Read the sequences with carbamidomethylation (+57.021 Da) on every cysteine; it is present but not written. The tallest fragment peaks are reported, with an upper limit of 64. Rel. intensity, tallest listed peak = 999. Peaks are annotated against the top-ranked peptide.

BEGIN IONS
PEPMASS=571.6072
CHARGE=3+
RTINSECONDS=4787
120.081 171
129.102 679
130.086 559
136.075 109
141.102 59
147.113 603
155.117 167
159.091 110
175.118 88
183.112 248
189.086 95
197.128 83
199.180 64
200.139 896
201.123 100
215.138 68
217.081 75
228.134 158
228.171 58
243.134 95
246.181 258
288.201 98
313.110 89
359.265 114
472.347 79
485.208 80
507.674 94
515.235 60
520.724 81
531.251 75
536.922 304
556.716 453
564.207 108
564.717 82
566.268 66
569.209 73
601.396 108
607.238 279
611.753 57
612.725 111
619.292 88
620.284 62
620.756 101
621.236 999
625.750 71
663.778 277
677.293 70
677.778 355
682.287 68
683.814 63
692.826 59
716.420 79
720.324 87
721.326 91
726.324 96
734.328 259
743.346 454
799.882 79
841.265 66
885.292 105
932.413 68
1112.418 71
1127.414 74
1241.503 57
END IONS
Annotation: y(1) +K 147.11; y(2) +V 246.18; y(3) +I 359.27; y(4) +I 472.35; y(5) +E 601.40; y(6) +D 716.42; y(12)^2 692.83; y(13)^2 +T 743.35; y(14)^2 +L 799.88; b(2) +NL 228.13; b(10) 1112.42; y(1)-H2O 129.10; y(1)-NH3 130.09; y(2)-H2O 228.17; y(11)-H2O^2 619.29; y(12)-H2O^2 683.81; y(13)-H2O^2 734.33; a(2) 200.14
Best hit: NLTEEMAGLDEIIVK plus a calcium ion in place of two protons (+37.947 Da), site not determined, good, 90%
Protein: Myosin-7 (Myh7, Q91Z83); Location: 977-991; Precursor neutral mass: 1711.800 Da

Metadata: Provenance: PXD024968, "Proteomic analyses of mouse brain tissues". The origin of the sample is Mus musculus. Tissue proteins run briefly into an SDS-PAGE gel, single band excised, trypsin digested; label-free shotgun LC-MS/MS on a Q Exactive HF; Mascot search against mouse SwissProt. Protein digestion was performed with trypsin. The mass spectrometer used was Q Exactive HF, with HCD as the fragmentation method.